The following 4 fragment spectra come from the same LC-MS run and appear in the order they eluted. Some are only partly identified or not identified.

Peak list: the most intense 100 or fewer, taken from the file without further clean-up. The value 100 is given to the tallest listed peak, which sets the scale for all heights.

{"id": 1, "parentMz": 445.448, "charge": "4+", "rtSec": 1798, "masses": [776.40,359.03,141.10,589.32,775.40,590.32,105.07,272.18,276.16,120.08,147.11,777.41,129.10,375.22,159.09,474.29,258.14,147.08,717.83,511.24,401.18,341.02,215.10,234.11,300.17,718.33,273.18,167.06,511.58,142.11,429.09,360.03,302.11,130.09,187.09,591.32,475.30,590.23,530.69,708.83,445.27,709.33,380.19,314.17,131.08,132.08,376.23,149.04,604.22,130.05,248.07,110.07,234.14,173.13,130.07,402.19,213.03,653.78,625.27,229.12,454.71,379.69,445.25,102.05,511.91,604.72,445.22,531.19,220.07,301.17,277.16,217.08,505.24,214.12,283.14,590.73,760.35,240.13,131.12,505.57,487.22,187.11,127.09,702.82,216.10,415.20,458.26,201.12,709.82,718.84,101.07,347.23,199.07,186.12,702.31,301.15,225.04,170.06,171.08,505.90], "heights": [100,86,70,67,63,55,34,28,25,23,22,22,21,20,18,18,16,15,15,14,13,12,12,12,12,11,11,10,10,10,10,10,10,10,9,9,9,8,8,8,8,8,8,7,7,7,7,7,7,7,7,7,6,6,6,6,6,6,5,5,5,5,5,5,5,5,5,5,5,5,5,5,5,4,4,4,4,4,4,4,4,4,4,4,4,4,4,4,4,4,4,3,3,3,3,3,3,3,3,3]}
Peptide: SC[Carbamidomethyl]PGKFESEFPQISK and a calcium ion in place of two protons (+37.947 Da), position not fixed by the fragments
P(correct): 40%
Other contenders: something unlisted [60%]
Ion assignments: 101.07 imm(Q) | 102.05 imm(E) | 120.08 imm(F) | 129.10 y1-H2O | 130.09 y1-NH3 | 147.11 y1 | 220.07 a2 | 234.14 y2 | 248.07 b2 | 347.23 y3 | 458.26 y4-NH3 | 487.22 y8²⁺ | 511.24 y13³⁺ | 511.58 y13³⁺ 13C | 511.91 y13³⁺ 13C2 | 530.69 b9²⁺ | 531.19 b9²⁺ 13C | 604.22 b10²⁺ | 604.72 b10²⁺ 13C | 625.27 y10²⁺ | 708.83 y12-H2O²⁺ | 709.33 y12-H2O²⁺ 13C | 709.82 y12-H2O²⁺ 13C2 | 717.83 y12²⁺ | 718.33 y12²⁺ 13C | 718.84 y12²⁺ 13C2

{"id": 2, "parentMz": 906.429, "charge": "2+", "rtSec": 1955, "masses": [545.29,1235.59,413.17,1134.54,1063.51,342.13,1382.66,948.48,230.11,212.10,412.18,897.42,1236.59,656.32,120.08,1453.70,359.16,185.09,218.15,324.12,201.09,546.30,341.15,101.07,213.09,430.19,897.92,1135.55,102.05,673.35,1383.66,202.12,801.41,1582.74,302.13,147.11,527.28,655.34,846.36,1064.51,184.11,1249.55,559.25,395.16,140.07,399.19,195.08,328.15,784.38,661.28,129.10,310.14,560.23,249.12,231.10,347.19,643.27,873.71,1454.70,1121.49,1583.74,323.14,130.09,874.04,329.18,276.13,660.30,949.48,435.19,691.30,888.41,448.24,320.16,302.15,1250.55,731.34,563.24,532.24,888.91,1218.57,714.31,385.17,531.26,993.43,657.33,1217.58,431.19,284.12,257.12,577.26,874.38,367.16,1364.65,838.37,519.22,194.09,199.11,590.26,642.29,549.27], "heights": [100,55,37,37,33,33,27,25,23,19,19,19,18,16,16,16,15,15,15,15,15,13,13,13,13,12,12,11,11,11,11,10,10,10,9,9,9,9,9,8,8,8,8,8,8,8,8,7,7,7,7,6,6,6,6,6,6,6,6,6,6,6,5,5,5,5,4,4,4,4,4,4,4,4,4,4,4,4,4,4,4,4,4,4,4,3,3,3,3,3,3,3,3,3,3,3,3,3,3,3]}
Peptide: QTEAFTADFQQPTEAK
P(correct): 99%
Other contenders: none in contention
Formula: C79H118N20O29
Theoretical neutral mass: 1810.8374 Da
From protein: Serine protease inhibitor A3K (Serpina3k, P07759)
Ion assignments: 101.07 a1 | 102.05 imm(E) | 120.08 imm(F) | 129.10 y1-H2O | 130.09 y1-NH3 | 147.11 y1 | 199.11 int. PT | 201.09 int. EA | 202.12 a2 | 212.10 b2-H2O | 213.09 b2-NH3 | 218.15 y2 | 230.11 b2 | 231.10 int. TE | 249.12 int. FT | 257.12 int. QQ | 276.13 int. FQ | 284.12 int. TEA-H2O | 302.13 int. TEA | 302.15 int. AFT-H2O | 310.14 int. PTE-H2O | 320.16 int. AFT | 328.15 int. PTE | 329.18 y3-H2O | 341.15 b3-H2O | 342.13 b3-NH3 | 347.19 y3 | 359.16 b3 | 399.19 int. PTEA | 412.18 b4-H2O | 413.17 b4-NH3 | 430.19 b4 | 431.19 b4 13C | 435.19 int. FTAD | 448.24 y4 | 519.22 int. DFQQ | 527.28 y5-H2O | 545.29 y5 | 546.30 y5 13C | 549.27 a5 | 559.25 b5-H2O | 560.23 b5-NH3 | 577.26 b5 | 655.34 y6-H2O | 656.32 y6-NH3 | 657.33 y6-NH3 13C | 660.30 b6-H2O | 661.28 b6-NH3 | 673.35 y6 | 731.34 b7-H2O | 784.38 y7-NH3 | 801.41 y7 | 846.36 b8-H2O | 897.42 precursor-H2O²⁺ | 897.92 precursor-H2O²⁺ 13C | 948.48 y8 | 949.48 y8 13C | 993.43 b9-H2O | 1063.51 y9 | 1064.51 y9 13C | 1121.49 b10-H2O | 1134.54 y10 | 1135.55 y10 13C | 1217.58 y11-H2O | 1218.57 y11-NH3 | 1235.59 y11 | 1236.59 y11 13C | 1249.55 b11-H2O | 1250.55 b11-H2O 13C | 1364.65 y12-H2O | 1382.66 y12 | 1383.66 y12 13C | 1453.70 y13 | 1454.70 y13 13C | 1582.74 y14 | 1583.74 y14 13C

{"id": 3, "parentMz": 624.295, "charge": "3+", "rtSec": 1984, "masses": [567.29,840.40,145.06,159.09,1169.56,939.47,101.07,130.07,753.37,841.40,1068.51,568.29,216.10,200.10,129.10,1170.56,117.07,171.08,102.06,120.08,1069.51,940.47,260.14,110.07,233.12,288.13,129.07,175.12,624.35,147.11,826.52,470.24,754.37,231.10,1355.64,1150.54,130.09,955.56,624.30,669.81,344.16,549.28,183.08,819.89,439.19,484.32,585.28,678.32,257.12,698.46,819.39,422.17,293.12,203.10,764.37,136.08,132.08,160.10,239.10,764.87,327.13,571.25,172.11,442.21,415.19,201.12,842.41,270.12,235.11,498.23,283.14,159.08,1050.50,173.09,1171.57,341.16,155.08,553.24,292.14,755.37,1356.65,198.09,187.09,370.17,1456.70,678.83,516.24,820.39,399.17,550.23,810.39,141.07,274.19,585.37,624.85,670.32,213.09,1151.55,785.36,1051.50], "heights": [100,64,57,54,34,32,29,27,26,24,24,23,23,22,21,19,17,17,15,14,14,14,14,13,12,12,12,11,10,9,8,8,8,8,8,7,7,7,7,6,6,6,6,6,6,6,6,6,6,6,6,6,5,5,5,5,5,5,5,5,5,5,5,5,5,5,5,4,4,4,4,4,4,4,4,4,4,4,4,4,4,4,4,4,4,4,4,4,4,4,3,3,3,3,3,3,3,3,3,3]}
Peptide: SGAQATWTEVSWPH[Carbamidomethyl]EK
P(correct): 60%
Other contenders: SGAQATWTEVSWPHE[Carbamidomethyl]K [15%]; something unlisted [25%]
Ion assignments, taking the likeliest candidate: 101.07 imm(Q) | 102.06 imm(E) | 110.07 imm(H) | 117.07 a2 | 129.07 int. GA | 129.10 y1-H2O | 130.09 y1-NH3 | 145.06 b2 | 147.11 y1 | 155.08 int. AT-H2O | 159.09 imm(W) | 160.10 imm(W) 13C | 172.11 int. AQ-CO | 173.09 int. AT | 198.09 b3-H2O | 200.10 int. AQ | 203.10 int. TE-CO | 213.09 int. TE-H2O | 216.10 b3 | 231.10 int. TE | 257.12 int. GAQ | 260.14 int. TW-CO | 270.12 int. TW-H2O | 288.13 int. TW | 292.14 int. PH[Carbamidomethyl] | 327.13 b4-NH3 | 344.16 b4 | 415.19 b5 | 470.24 y3 | 498.23 b6-H2O | 516.24 b6 | 549.28 y4-H2O | 567.29 y4 | 568.29 y4 13C | 585.28 y9²⁺ | 669.81 y10-NH3²⁺ | 670.32 y10-NH3²⁺ 13C | 678.32 y10²⁺ | 678.83 y10²⁺ 13C | 753.37 y5 | 754.37 y5 13C | 764.37 y12²⁺ | 764.87 y12²⁺ 13C | 785.36 b8-H2O | 819.39 y13-H2O²⁺ | 819.89 y13-H2O²⁺ 13C | 820.39 y13-H2O²⁺ 13C2 | 840.40 y6 | 841.40 y6 13C | 842.41 y6 13C2 | 939.47 y7 | 940.47 y7 13C | 1050.50 y8-H2O | 1051.50 y8-H2O 13C | 1068.51 y8 | 1069.51 y8 13C | 1169.56 y9 | 1170.56 y9 13C | 1171.57 y9 13C2 | 1355.64 y10 | 1356.65 y10 13C | 1456.70 y11

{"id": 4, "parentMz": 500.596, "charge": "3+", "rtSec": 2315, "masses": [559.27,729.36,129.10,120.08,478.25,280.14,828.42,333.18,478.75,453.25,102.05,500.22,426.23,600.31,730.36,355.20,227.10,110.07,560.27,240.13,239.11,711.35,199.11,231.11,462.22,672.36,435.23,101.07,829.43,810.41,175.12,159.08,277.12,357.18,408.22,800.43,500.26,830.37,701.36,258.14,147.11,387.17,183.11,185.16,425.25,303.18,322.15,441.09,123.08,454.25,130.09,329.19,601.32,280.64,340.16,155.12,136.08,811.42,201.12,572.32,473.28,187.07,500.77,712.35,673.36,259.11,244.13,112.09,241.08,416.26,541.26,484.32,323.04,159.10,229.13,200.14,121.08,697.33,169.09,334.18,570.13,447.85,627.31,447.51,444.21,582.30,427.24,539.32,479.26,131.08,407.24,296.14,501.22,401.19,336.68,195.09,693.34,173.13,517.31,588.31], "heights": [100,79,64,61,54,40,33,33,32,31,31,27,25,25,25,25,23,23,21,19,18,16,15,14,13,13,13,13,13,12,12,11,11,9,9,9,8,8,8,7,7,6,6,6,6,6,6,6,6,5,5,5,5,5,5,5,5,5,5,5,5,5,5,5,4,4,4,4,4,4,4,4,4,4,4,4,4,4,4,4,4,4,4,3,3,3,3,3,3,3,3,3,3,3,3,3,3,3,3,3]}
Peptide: HTTIFEVLPEKAD
P(correct): 99%
Other contenders: none in contention
Formula: C68H106N16O22
Theoretical neutral mass: 1498.7668 Da
Ion assignments: 102.05 imm(E) | 110.07 imm(H) | 120.08 imm(F) | 121.08 imm(F) 13C | 187.07 y2-H2O | 199.11 int. PE-CO | 200.14 int. KA | 227.10 int. PE | 239.11 b2 | 240.13 int. EK-H2O | 258.14 int. EK | 259.11 int. FE-H2O | 277.12 int. FE | 280.14 y5²⁺ | 280.64 y5²⁺ 13C | 322.15 b3-H2O | 333.18 y3 | 334.18 y3 13C | 336.68 y6²⁺ | 340.16 b3 | 355.20 int. PEK | 425.25 a4 | 426.23 int. PEKA | 427.24 int. PEKA 13C | 435.23 b4-H2O | 444.21 y4-H2O | 453.25 b4 | 454.25 b4 13C | 462.22 y4 | 541.26 y5-H2O | 559.27 y5 | 560.27 y5 13C | 572.32 a5 | 582.30 b5-H2O | 600.31 b5 | 601.32 b5 13C | 672.36 y6 | 673.36 y6 13C | 701.36 a6 | 711.35 b6-H2O | 712.35 b6-H2O 13C | 729.36 b6 | 730.36 b6 13C | 800.43 a7 | 810.41 b7-H2O | 811.42 b7-H2O 13C | 828.42 b7 | 829.43 b7 13C

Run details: Derived from Mus musculus. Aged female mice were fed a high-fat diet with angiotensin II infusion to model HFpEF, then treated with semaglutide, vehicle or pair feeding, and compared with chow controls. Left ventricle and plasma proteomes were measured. Sample conditions: material: blood plasma. The digestion used trypsin. Note that fragmentation was by HCD.